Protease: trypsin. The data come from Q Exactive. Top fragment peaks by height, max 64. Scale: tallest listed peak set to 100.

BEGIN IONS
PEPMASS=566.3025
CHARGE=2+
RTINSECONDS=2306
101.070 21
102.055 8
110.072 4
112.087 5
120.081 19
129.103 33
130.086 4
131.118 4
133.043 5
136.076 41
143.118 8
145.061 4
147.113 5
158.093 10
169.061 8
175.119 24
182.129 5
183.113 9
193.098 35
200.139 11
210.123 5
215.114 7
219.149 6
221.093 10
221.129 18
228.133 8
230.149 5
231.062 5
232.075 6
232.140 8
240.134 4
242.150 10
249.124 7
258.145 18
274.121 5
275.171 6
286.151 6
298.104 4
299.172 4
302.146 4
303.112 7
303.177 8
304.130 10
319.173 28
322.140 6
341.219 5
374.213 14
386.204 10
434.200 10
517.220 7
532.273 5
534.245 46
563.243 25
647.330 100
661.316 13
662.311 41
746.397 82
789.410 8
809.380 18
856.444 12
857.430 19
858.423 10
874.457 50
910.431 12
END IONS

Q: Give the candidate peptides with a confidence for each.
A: SGIQVIC(cam)AAGR, probability 99%

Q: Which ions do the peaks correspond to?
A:
y6: 647.330
y7: 746.397
y8: 874.457
y5: 534.245
y1: 175.119
immonium Q: 101.070
y8-NH3: 857.430
b3: 258.145
y4: 374.213
int(QV-CO): 200.139
y1-NH3: 158.093
int(IQ): 242.150
b4: 386.204
y2: 232.140
int(QV): 228.133
y3: 303.177
y2-NH3: 215.114
int(C(cam)AA): 303.112
y5-NH3: 517.220
y3-NH3: 286.151
int(C(cam)A): 232.075
immonium R-NH3: 112.087
immonium C(cam): 133.043
int(IQV): 341.219
int(IC(cam)): 274.121
a3: 230.149
b3-H2O: 240.134
b2: 145.061
int(GIQ): 299.172
Probably co-isolated: GYTFVEDSGR, charge 2, m/z 565.76; its peaks: b2 221.093, y3 319.173, b3 322.140, y4 434.200, y5 563.243, y6 662.311, y7 809.380, y8 910.431